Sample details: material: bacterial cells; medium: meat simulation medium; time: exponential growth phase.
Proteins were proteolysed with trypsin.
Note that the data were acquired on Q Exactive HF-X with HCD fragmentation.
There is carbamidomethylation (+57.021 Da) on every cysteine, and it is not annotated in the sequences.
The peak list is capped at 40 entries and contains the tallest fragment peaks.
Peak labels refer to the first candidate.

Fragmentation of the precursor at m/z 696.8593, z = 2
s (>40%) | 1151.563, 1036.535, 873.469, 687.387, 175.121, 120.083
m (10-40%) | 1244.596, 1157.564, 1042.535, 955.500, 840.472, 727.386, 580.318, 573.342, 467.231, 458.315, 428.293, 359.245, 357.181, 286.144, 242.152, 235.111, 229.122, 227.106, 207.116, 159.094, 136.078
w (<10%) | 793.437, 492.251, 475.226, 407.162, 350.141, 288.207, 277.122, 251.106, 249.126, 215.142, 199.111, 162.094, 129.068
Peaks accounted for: 175.121: y1; 288.207: y2; 359.245: y3; 458.315: y4; 573.342: y5; 687.387: y6; 873.469: y7; 1036.535: y8; 1151.563: y9; 129.068: b2; 242.152: b3; 357.181: b4; 229.122: internal-LD; 286.144: internal-GLD; 136.078: imm(Y); 159.094: imm(W)
Call: AGLDYWNDVAIR - 99%
Modified residues: none
Elemental formula: C63H93N17O19
Precursor mass error: +14.8 ppm
Matched intensity: 51%
Backbone bonds with an ion: 10 of 11
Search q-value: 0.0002